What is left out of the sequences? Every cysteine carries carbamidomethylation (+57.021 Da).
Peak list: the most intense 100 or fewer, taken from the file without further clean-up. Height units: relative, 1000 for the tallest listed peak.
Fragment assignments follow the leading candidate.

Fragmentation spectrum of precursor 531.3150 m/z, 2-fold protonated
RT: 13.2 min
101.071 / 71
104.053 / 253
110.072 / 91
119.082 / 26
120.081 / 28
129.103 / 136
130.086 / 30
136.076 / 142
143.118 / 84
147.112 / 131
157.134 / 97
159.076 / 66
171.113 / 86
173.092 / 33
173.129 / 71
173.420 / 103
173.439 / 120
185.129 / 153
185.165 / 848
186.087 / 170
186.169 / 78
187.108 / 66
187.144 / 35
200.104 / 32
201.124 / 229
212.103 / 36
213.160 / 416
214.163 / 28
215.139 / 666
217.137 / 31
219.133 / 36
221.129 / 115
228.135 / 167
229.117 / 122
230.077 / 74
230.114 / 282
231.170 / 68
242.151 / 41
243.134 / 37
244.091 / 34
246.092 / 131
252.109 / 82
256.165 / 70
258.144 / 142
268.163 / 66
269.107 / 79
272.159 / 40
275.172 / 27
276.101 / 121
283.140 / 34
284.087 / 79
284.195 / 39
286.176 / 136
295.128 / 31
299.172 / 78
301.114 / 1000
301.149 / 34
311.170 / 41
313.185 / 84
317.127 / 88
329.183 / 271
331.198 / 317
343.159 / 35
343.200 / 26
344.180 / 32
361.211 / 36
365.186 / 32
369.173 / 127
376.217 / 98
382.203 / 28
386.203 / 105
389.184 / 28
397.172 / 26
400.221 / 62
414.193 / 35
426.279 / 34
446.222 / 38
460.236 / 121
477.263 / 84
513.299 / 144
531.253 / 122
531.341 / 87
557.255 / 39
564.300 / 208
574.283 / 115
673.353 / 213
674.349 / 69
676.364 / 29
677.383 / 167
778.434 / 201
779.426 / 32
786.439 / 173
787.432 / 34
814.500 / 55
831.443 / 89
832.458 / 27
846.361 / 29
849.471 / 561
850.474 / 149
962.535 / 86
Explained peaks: 101.071 immonium Q | 129.103 y1-H2O | 130.086 y1-NH3 | 147.112 y1 | 185.165 a2 | 186.169 a2 isotope | 213.160 b2 | 214.163 b2 isotope | 258.144 y2-NH3 | 268.163 int. LAT-H2O | 275.172 y2 | 284.195 b3 | 286.176 int. LAT | 376.217 y3 | 460.236 y4-NH3 | 477.263 y4 | 564.300 y5 | 677.383 y6 | 778.434 y7 | 831.443 y8-H2O | 849.471 y8 | 850.474 y8 isotope | 962.535 y9
Top hit: VLATLSTTQK
Chance of being right: 0.99
Modifications: none
Share of listed intensity explained: 33%
Order not fixed by the main ion series: none

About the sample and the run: The origin of the sample is Arabidopsis thaliana. Sample details: strain: T87 cell line; material: cultured cells; genotype: stably expressing 3xFLAG-10xHis-NRPE1 and GFP; extract: anti-FLAG affinity purified Pol V complex; medium: JPL3 medium. Digestion: trypsin. MS2 spectra: HCD, acquired on Q Exactive.